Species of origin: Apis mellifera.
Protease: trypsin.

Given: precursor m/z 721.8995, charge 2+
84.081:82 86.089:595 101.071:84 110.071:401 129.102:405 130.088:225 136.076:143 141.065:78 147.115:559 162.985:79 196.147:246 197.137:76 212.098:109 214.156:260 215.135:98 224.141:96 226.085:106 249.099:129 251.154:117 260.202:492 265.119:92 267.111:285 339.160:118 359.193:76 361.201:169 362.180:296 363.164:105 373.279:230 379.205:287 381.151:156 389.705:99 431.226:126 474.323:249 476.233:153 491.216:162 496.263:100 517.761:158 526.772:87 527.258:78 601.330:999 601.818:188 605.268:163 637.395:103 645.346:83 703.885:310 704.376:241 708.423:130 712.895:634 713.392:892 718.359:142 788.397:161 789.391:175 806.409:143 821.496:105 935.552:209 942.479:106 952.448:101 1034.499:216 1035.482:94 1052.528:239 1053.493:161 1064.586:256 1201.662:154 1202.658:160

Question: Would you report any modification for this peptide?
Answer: No, none.

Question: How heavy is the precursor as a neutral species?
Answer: A neutral mass of 1441.784 Da follows from (m/z − 1.00728) × 2.

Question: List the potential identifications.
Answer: QIHENLAYTLLK
Estimated confidence: high, 99%

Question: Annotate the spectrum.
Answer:
ion	m/z
y10 2+	601.330
p-NH3 2+	713.392
p-H2O 2+	712.895
y1	147.115
y2	260.202
y1-H2O	129.102
imm. H	110.071
b3-NH3	362.180
b3	379.205
internal-HE	267.111
a2	214.156
y9	1064.586
y4	474.323
b9-H2O	1052.528
y3	373.279
y1-NH3	130.088
y8	935.552
b7-NH3	789.391
b3-H2O	361.201
b5-NH3	605.268
b4-NH3	491.216
b7-H2O	788.397
b9-NH3	1053.493
y10 13C	1202.658
internal-HEN	381.151
y10	1201.662
b8-H2O 2+	476.233
imm. Y	136.076
b7	806.409
b6-NH3	718.359
y6	708.423
internal-HE-H2O	249.099
internal-IH	251.154
y7	821.496
y5	637.395
b8-NH3	952.448
internal-TL	215.135
b2-H2O	224.141
internal-YT	265.119
b9-H2O 2+	526.772
a1	101.071
imm. K-NH3	84.081
b9-NH3 2+	527.258
b6-H2O 2+	359.193

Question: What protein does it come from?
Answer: Succinate--CoA ligase [ADP-forming] subunit beta, mitochondrial (LOC551958, A0A7M7R874), residues 36 to 47.

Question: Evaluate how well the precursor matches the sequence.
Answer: Expected m/z 721.9037; deviation -5.9 ppm.